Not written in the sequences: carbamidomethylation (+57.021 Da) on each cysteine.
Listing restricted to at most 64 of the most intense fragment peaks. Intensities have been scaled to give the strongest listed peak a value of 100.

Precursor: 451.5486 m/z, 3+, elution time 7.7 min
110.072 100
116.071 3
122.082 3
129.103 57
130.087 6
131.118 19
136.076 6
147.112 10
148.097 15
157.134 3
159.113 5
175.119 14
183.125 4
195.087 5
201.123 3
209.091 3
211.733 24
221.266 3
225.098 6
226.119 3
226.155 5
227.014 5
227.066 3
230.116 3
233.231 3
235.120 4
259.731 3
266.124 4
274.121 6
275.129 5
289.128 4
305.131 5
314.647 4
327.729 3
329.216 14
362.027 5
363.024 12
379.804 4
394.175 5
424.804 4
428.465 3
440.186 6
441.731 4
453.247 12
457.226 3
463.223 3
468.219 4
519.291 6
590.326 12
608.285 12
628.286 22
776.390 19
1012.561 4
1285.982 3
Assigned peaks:
mz,ion
175.119,y1
519.291,y5
590.326,y6
776.390,y8
457.226,y9++
608.285,y13++
225.098,b2
440.186,b5
289.128,b6++
110.072,imm H
Possible peptides:
* HSGTGHGQ(deam)ASSAVR (confidence 0.98)
PTMs: deamidation on Q8
Elemental formula: C53H85N21O21
Theoretical neutral mass: 1351.6229 Da
Mass error: +0.8 ppm
Share of listed intensity explained: 36%
Backbone bonds with an ion: 7 of 13
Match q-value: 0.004

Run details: The study covers Homo sapiens and Mus musculus. Conditions of this sample: strain: SH-SY5Y; material: SH-SY5Y cells differentiated into neurons; genotype: SACS knockout; treatment: anti-sacsin immunoprecipitation; extract: sacsin immunoprecipitation eluate; method: Q Exactive HF. The peptides come from proteins digested with trypsin. Fragmentation was done with HCD.